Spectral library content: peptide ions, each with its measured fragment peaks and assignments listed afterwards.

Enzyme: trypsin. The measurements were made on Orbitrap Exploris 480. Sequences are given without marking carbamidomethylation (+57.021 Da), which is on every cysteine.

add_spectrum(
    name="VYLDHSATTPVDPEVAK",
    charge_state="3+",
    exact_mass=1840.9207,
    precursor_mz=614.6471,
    ions=[
    (110.071,7,"immonium H"),
    (112.087,4),
    (113.071,2),
    (115.086,4),
    (116.070,3),
    (120.081,2),
    (129.102,11,"y1-18"),
    (130.086,3,"y1-17"),
    (136.076,30,"immonium Y"),
    (147.113,8,"y1"),
    (155.081,4),
    (156.113,8),
    (157.108,2),
    (158.092,10),
    (169.133,12),
    (173.092,13),
    (173.128,2),
    (175.119,100),
    (197.129,5),
    (199.107,2),
    (201.087,13),
    (201.123,3,"y2-17"),
    (218.150,4,"y2"),
    (225.098,2),
    (226.119,3),
    (227.103,5),
    (228.170,4),
    (235.144,17,"a2"),
    (246.181,2),
    (249.160,3),
    (263.139,6,"b2"),
    (271.177,66),
    (277.155,5),
    (288.203,9),
    (299.139,29),
    (312.156,8,"int(PVD)"),
    (317.218,5,"y3"),
    (321.156,3),
    (326.171,5,"int(PEV)"),
    (327.134,54),
    (341.146,4),
    (342.129,5,"int(DPE)"),
    (366.176,3,"int(LDH)"),
    (368.136,9),
    (387.149,3),
    (397.209,4,"int(PEVA)"),
    (418.172,2),
    (434.240,23),
    (440.218,10),
    (441.196,3,"int(VDPE)"),
    (451.267,4),
    (453.207,3,"int(LDHS)"),
    (467.190,2),
    (481.218,2),
    (500.227,6),
    (512.235,2),
    (514.236,3),
    (524.247,4),
    (538.249,5,"int(PVDPE)"),
    (543.313,59,"y5"),
    (572.307,6),
    (579.292,8),
    (580.278,8),
    (596.317,9),
    (597.303,80),
    (600.312,3,"a5"),
    (607.285,5),
    (616.272,2),
    (625.295,2),
    (628.308,4,"b5"),
    (637.319,6,"int(PVDPEV)"),
    (640.310,3),
    (658.340,29,"y6"),
    (661.338,2),
    (690.318,2),
    (708.346,5),
    (715.336,6,"b6"),
    (727.340,14),
    (757.408,16,"y7"),
    (768.366,4,"b7-18"),
    (770.348,4),
    (786.379,9,"b7"),
    (788.361,2),
    (840.424,6),
    (853.381,3),
    (854.461,85,"y8"),
    (869.416,18,"b8-18"),
    (871.398,3),
    (887.431,27,"b8"),
    (889.420,3),
    (926.434,6),
    (944.447,2),
    (952.449,12),
    (955.440,4),
    (956.456,3),
    (970.464,9,"b9-18"),
    (988.474,5,"b9"),
    (1002.460,11),
    (1026.485,18),
    (1543.772,3)
]
)
Match confidence: 0.99

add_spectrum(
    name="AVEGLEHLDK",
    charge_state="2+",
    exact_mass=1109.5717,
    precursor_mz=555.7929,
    ions=[
    (110.071,43,"immonium H"),
    (113.071,11),
    (120.081,28),
    (129.102,64,"y1-18"),
    (130.086,20,"y1-17"),
    (136.076,13),
    (141.066,27),
    (143.118,99,"a2"),
    (144.081,12),
    (147.113,32,"y1"),
    (159.076,17),
    (170.096,24),
    (171.113,49,"b2"),
    (175.119,22),
    (191.066,20),
    (200.139,8),
    (201.124,8),
    (212.103,8),
    (215.139,6),
    (218.150,6),
    (229.118,6),
    (251.150,7),
    (259.122,5),
    (261.155,24),
    (262.142,13,"y2"),
    (267.081,20),
    (269.125,19),
    (275.208,18),
    (290.146,11),
    (304.150,7),
    (315.176,12),
    (334.140,9),
    (346.245,8),
    (375.225,7,"y3"),
    (405.176,11),
    (409.219,7),
    (410.170,7),
    (417.283,20),
    (425.045,7),
    (437.214,6,"int(GLEH)"),
    (459.220,8),
    (461.219,8),
    (468.751,27),
    (469.242,33),
    (481.209,6),
    (512.283,28,"y4"),
    (517.259,5),
    (521.202,8),
    (527.353,7),
    (532.310,24),
    (537.239,5),
    (538.264,7),
    (547.786,8),
    (548.244,12),
    (549.280,8),
    (550.297,8),
    (552.246,6),
    (563.257,8),
    (565.270,6),
    (566.256,14),
    (571.263,8),
    (573.263,9),
    (592.239,6),
    (630.298,9),
    (636.311,9),
    (641.325,11,"y5"),
    (642.303,7),
    (648.346,15),
    (651.343,7),
    (665.326,11),
    (669.365,13),
    (679.381,55),
    (689.334,12),
    (697.304,9),
    (707.347,33),
    (734.348,5),
    (754.393,7),
    (776.357,12),
    (778.421,7),
    (783.357,5),
    (788.409,9),
    (789.345,35),
    (794.366,13),
    (806.416,52),
    (811.348,13),
    (811.430,71,"y7"),
    (826.445,93),
    (828.376,12),
    (849.381,28),
    (865.492,8),
    (866.393,37),
    (920.418,13),
    (922.462,77,"y8-18"),
    (937.476,31),
    (940.472,100,"y8"),
    (954.509,19),
    (958.441,6),
    (1077.520,12),
    (1110.665,17),
    (1111.552,56)
]
)
Match confidence: 0.99

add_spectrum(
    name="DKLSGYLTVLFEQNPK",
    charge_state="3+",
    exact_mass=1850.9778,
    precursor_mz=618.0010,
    ions=[
    (120.081,58,"immonium F"),
    (129.102,27,"y1-18"),
    (130.086,7,"y1-17"),
    (136.076,18,"immonium Y"),
    (143.118,4),
    (147.113,16,"y1"),
    (166.053,9),
    (169.133,14),
    (171.113,4),
    (173.128,11,"int(LS-28)"),
    (175.119,5),
    (183.149,4),
    (185.165,8),
    (186.087,4),
    (187.108,3),
    (191.118,11),
    (197.128,15,"int(LT-18)"),
    (199.108,9),
    (201.123,12,"int(LS)"),
    (213.087,7),
    (215.139,11,"int(LT)"),
    (229.119,6),
    (233.165,9),
    (235.108,59),
    (243.109,4,"int(QN)"),
    (243.133,4),
    (244.093,4),
    (244.166,18,"y2"),
    (249.124,3,"int(FE-28)"),
    (254.150,4),
    (261.157,17),
    (263.106,100),
    (263.140,4),
    (277.119,5,"int(FE)"),
    (279.133,4),
    (334.140,10),
    (341.182,5,"y3-17"),
    (342.203,7),
    (343.234,4),
    (357.176,4),
    (357.215,4,"b3"),
    (358.208,13,"y3"),
    (360.224,10),
    (369.176,7),
    (376.188,5),
    (381.693,4,"y6^2"),
    (403.162,9),
    (405.176,4,"int(FEQ)"),
    (421.207,5,"int(LSGY)"),
    (429.238,4),
    (441.198,5),
    (451.230,6),
    (469.240,9,"y4-17"),
    (472.202,3),
    (473.308,8),
    (486.268,16,"y4"),
    (487.250,6),
    (504.242,4),
    (519.219,7,"int(FEQN)"),
    (547.320,8),
    (554.296,5),
    (559.325,4),
    (574.324,5),
    (597.298,5,"y5-18"),
    (600.296,5),
    (602.351,13),
    (615.310,35,"y5"),
    (632.301,4),
    (664.329,30,"b6"),
    (691.380,5),
    (694.391,14),
    (701.419,26),
    (705.359,5),
    (713.383,8),
    (747.367,9),
    (749.412,4),
    (762.377,93,"y6"),
    (777.413,21,"b7"),
    (793.456,7),
    (814.509,7),
    (842.438,3),
    (860.451,66,"b8-18"),
    (875.461,52,"y7"),
    (878.462,29,"b8"),
    (901.535,26),
    (908.484,10),
    (931.523,5),
    (955.527,4),
    (959.522,11,"b9-18"),
    (972.572,18),
    (973.547,15),
    (974.533,21,"y8"),
    (977.530,17,"b9"),
    (989.563,5),
    (1001.534,4),
    (1019.505,8),
    (1037.525,17),
    (1075.578,8,"y9"),
    (1137.595,6),
    (2519.429,11)
]
)
Match confidence: 0.98